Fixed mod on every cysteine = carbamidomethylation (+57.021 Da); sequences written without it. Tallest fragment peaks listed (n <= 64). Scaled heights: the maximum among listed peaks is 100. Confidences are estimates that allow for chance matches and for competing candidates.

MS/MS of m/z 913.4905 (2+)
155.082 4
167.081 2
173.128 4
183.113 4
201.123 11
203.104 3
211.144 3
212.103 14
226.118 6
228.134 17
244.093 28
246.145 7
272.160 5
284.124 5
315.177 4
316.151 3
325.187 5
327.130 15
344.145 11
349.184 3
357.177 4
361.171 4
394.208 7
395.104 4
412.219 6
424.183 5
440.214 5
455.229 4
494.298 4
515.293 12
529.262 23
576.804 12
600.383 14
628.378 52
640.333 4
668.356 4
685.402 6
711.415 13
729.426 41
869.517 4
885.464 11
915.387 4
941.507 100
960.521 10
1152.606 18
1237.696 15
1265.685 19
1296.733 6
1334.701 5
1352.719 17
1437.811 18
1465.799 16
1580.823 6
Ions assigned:
246.15,y_2 +QV
361.17,y_3 +D
885.46,y_8
315.18,b_3 +SAR
515.29,b_5 +TV
628.38,b_6 +I
729.43,b_7 +T
941.51,b_9 +PD
1152.61,b_11 +PN
576.80,b_11++
1265.69,b_12 +L
1352.72,b_13 +S
1465.80,b_14 +I
1580.82,b_15 +D
228.13,y_2-H2O
344.15,y_3-NH3
711.42,b_7-H2O
1334.70,b_13-H2O
600.38,a_6
1237.70,a_12
1437.81,a_14
173.13,int. TV-CO
183.11,int. TV-H2O
201.12,int. TV
212.10,int. PN
244.09,int. DQ
316.15,int. SID
325.19,int. PNL
327.13,int. DPN
357.18,int. IDQ
412.22,int. PNLS
424.18,int. PDPN
440.21,int. DPNL
640.33,int. PNLSID
Top candidate: SARTVITPDPNLSIDQV (0.99)
Mods: none; Mass error: +4.5 ppm; Source protein: DNA-directed RNA polymerase II subunit RPB1 (Polr2a, P08775); Organism: Mus musculus; Neutral mass: 1824.966 Da; Residues the ladder does not order: S1-R3, T4-V5, P8-D9, P10-N11, Q16-V17

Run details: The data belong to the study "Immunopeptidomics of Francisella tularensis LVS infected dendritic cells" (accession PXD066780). No protease digestion was performed before the peptides were measured. Run on Q Exactive.